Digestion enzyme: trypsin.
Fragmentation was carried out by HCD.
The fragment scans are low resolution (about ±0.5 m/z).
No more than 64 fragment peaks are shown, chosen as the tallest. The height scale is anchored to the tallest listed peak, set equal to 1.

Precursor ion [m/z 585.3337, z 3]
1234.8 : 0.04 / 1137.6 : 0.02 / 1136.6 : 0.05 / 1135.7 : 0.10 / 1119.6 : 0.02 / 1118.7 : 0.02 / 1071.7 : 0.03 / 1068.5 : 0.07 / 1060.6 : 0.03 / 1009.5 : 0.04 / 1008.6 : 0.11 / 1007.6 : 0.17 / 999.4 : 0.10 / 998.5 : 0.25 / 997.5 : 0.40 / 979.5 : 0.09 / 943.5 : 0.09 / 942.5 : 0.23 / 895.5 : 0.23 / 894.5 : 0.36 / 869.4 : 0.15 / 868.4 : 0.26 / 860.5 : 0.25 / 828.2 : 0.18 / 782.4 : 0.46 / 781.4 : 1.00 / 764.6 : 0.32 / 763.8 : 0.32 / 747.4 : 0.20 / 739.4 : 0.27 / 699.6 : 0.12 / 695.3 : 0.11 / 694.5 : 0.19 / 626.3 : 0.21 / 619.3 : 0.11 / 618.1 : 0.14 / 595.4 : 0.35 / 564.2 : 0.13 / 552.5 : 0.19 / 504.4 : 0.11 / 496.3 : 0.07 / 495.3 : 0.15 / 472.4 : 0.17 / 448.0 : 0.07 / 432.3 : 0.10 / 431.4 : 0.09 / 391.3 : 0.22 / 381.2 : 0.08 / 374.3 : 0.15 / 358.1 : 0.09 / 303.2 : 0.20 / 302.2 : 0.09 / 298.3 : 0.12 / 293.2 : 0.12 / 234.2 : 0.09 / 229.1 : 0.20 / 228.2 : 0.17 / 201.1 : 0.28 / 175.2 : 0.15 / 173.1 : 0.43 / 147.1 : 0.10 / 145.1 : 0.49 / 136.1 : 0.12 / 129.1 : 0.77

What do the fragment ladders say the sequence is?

Taking the precursor at m/z 585.3337 with its charge of 3+, we get a neutral mass of 1752.979 Da.

Reading the y ions from the C-terminus, with water plus a proton (19.018) as the start:
y1 175.2: +156.2 = R
y2 303.2: +128.0 = K/Q
y3 432.3: +129.1 = E
y4 595.4: +163.1 = Y
y5 694.5: +99.1 = V
y6 781.4: +86.9 = S
y7 894.5: +113.1 = L/I
y8 1007.6: +113.1 = L/I
y9 1135.7: +128.1 = K/Q
y10 1234.8: +99.1 = V
Gap between the last y ion and the whole peptide (MH+): 519.2 = a stretch of undetermined residues

b series, reading in from the N-terminus, initial value a proton (1.007):
b2 228.2: +227.2 = a gap (could be A + R, or K/Q + V, or L/I + N, in either order)
b(n) 747.4: +519.2 = a stretch of undetermined residues
b(n) 860.5: +113.1 = L/I
b(n) 1060.6: +200.1 = a gap (could be A + E, or C + P, or L/I + S, or T + V, in either order)

Across the two ladders, b 228.2 to the complement of y 1234.8: 292.0 = a gap (could be E + Y, in either order)

That gives <gap 227.2><gap 292.0>V(K/Q)LLSVYE(K/Q)R; these steps do not settle the rest. I and L are not distinguished.

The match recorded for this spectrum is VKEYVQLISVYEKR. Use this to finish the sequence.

Gap 227.2 -> VK (227.163)
Gap 292.0 -> EY (292.106)
Its calculated mass is 1752.977 Da, and the precursor gives 1752.979.

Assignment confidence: 99%
Labelled peaks: 136.1 (imm(Y)) | 175.2 (y1) | 228.2 (b2) | 298.3 (y4++) | 303.2 (y2) | 374.3 (b6++) | 391.3 (y6++) | 432.3 (y3) | 448.0 (y7++) | 495.3 (y8-H2O++) | 504.4 (y8++) | 552.5 (y13+++) | 595.4 (y4) | 618.1 (y10++) | 694.5 (y5) | 695.3 (y5 13C) | 699.6 (y11++) | 747.4 (b6) | 763.8 (y12++) | 781.4 (y6) | 782.4 (y6 13C) | 828.2 (y13++) | 860.5 (b7) | 894.5 (y7) | 895.5 (y7 13C) | 1007.6 (y8) | 1008.6 (y8 13C) | 1060.6 (b9) | 1135.7 (y9) | 1136.6 (y9 13C) | 1234.8 (y10)